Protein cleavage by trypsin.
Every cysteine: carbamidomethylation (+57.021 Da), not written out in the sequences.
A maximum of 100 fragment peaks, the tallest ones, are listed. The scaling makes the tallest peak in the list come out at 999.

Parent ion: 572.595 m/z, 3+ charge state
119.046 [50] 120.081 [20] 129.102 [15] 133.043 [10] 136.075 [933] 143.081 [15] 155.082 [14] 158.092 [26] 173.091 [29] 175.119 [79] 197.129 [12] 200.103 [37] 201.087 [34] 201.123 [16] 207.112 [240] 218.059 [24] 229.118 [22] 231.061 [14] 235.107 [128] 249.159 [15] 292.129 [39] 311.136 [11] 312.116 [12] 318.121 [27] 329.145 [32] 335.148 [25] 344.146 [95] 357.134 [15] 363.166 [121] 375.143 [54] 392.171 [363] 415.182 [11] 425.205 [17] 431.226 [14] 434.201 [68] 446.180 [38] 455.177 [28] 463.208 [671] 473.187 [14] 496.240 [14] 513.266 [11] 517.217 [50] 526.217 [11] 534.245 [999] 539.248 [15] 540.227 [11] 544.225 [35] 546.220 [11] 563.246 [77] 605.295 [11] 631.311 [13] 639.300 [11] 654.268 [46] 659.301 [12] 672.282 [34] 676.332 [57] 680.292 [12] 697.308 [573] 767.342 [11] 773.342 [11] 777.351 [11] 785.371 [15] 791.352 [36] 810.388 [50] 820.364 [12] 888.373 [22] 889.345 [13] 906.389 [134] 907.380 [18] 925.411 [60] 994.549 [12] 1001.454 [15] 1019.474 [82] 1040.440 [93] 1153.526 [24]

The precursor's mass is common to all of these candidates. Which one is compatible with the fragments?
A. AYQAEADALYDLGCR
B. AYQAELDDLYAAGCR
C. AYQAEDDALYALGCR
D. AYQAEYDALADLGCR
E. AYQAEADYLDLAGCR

B, that is, AYQAELDDLYAAGCR. Counting the matched b and y ions gives 8 for A, 18 for B, 8 for C, 8 for D and 9 for E.

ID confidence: 99%
Assignments:
mz,ion
175.12,y1+
335.15,y2+
392.17,y3+
463.21,y4+
534.25,y5+
697.31,y6+
810.39,y7+
925.41,y8+
1040.44,y9+
1153.53,y10+
235.11,b2+
363.17,b3+
434.20,b4+
563.25,b5+
676.33,b6+
791.35,b7+
906.39,b8+
1019.47,b9+
158.09,y1-NH3+
318.12,y2-NH3+
375.14,y3-NH3+
446.18,y4-NH3+
517.22,y5-NH3+
680.29,y6-NH3+
546.22,b5-NH3+
659.30,b6-NH3+
773.34,b7-H2O+
888.37,b8-H2O+
889.35,b8-NH3+
1001.45,b9-H2O+
207.11,a2+
143.08,int(AA)
173.09,int(AE-CO)
200.10,int(QA)
201.09,int(AE)
201.12,int(LD-CO)
218.06,int(GC)
229.12,int(LD)
231.06,int(DD)
292.13,int(YQ)
311.14,int(QAE-H2O)
329.15,int(QAE)
344.15,int(LDD)
473.19,int(ELDD)
133.04,immonium C(cam)
136.08,immonium Y